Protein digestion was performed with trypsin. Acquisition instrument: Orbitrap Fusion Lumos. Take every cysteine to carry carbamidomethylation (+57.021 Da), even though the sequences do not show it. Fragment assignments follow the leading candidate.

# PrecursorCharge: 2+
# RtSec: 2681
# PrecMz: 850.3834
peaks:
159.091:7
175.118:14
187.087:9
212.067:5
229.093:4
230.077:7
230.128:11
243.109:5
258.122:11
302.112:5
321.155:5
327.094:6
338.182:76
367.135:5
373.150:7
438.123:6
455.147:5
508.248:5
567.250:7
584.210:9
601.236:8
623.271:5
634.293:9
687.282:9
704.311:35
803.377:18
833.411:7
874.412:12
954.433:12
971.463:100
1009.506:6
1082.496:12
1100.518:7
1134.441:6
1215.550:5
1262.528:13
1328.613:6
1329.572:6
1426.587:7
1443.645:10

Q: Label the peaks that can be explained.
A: 175.118 y1, 338.182 y2, 567.250 y4, 704.311 y5, 803.377 y6, 874.412 y7, 971.463 y8, 258.122 b2, 373.150 b3, 601.236 b5, 321.155 y2-NH3, 687.282 y5-NH3, 954.433 y8-NH3, 1082.496 y9-NH3, 584.210 b5-NH3, 230.128 a2, 229.093 internal NN, 230.077 internal DN, 243.109 internal NQ, 302.112 internal WD, 367.135 internal HND, 634.293 internal PAVHND, 159.091 immonium W

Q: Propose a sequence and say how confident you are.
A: AWDNNQPAVHNDYR
Confidence: 99%

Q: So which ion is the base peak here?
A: m/z 971.463: y8, the last 8 residues (PAVHNDYR), charge 1+.

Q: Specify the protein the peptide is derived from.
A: C-type lectin domain-containing protein (g.26696, A0A1B6FXN0, Cuerna arida), residues 111 to 124; number of other genes with the same peptide: 1.

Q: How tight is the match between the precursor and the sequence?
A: The theoretical value, m/z 850.3822, yields a relative error of +1.4 ppm.

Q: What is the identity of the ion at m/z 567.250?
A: The ion y4 gives the peak at m/z 567.250; it corresponds to the last 4 residues (NDYR), charge 1+.